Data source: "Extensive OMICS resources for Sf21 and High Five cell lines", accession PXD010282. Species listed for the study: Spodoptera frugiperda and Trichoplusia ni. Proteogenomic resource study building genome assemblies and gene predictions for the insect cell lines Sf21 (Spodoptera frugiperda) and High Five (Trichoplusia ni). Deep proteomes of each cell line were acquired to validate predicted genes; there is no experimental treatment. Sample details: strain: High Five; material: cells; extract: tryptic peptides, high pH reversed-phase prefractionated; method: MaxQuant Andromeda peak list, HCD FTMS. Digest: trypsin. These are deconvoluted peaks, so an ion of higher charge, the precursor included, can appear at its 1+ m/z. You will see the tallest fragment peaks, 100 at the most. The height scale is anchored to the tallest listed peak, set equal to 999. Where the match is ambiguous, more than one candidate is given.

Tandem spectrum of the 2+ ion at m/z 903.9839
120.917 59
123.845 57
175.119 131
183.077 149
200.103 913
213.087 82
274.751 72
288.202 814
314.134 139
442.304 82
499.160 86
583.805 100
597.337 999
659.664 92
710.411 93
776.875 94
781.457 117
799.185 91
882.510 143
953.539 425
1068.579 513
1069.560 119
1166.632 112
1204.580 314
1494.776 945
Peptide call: AQIPDTIDATALPPDLR, 0.99
Modifications: none
Formula: C79H131N21O27
Theoretical neutral mass: 1805.9523 Da
Error: +0.5 ppm
Share of listed intensity explained: 81%
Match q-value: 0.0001
Protein's organism: Trichoplusia ni
Neutral mass: 1805.953 Da
Stretches of unproven order: A1-Q2, P4-I7, P13-D15
Peak assignments:
597.337 → y5
1494.776 → y14
200.103 → b2
288.202 → y2
1068.579 → y10
953.539 → y9
183.077 → b2-17
882.510 → y8
314.134 → internal PDT
175.119 → y1
781.457 → y7
710.411 → y6
213.087 → internal PD